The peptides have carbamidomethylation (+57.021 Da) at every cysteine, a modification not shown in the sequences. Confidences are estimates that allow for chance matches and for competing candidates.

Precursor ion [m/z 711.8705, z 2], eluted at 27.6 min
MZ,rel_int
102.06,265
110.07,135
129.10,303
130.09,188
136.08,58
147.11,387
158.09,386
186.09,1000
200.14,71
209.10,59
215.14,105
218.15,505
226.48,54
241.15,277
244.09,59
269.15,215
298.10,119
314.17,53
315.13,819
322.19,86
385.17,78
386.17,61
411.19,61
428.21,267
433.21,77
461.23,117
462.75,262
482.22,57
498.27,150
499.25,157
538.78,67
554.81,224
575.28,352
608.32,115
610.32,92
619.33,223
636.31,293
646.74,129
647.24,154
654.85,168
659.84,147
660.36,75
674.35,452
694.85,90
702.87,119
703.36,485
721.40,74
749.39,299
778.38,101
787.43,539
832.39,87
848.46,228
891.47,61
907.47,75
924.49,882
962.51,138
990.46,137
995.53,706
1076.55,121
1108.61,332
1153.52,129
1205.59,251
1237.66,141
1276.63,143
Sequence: NAELAHLVNNEAK, 0.99
PTMs: none
Chemical formula: C60H99N19O21
Explained intensity: 86%
Source protein: Dihydrolipoyl dehydrogenase (lpdA, D6AWP2)
Position in protein: 56-68
Residues the ladder does not order: none
Annotated peaks:
  147.11 y1
  218.15 y2
  461.23 y4
  575.28 y5
  674.35 y6
  787.43 y7
  924.49 y8
  462.75 y8²⁺
  995.53 y9
  498.27 y9²⁺
  1108.61 y10
  554.81 y10²⁺
  1237.66 y11
  619.33 y11²⁺
  654.85 y12²⁺
  186.09 b2
  315.13 b3
  428.21 b4
  499.25 b5
  636.31 b6
  749.39 b7
  848.46 b8
  962.51 b9
  1076.55 b10
  538.78 b10²⁺
  1205.59 b11
  1276.63 b12
  129.10 y1-H2O
  130.09 y1-NH3
  200.14 y2-H2O
  907.47 y8-NH3
  610.32 y11-H2O²⁺
  298.10 b3-NH3
  411.19 b4-NH3
  482.22 b5-NH3
  158.09 a2
  608.32 a6
  721.40 a7
  702.87 prec-H2O²⁺
  703.36 prec-NH3²⁺
  209.10 internal AH
  244.09 internal NE
  314.17 internal AEL
  322.19 internal LAH
  102.06 imm E
  110.07 imm H

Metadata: The peptides result from digestion with trypsin. Peptides were fragmented with HCD and the spectra were recorded on Orbitrap Exploris 480.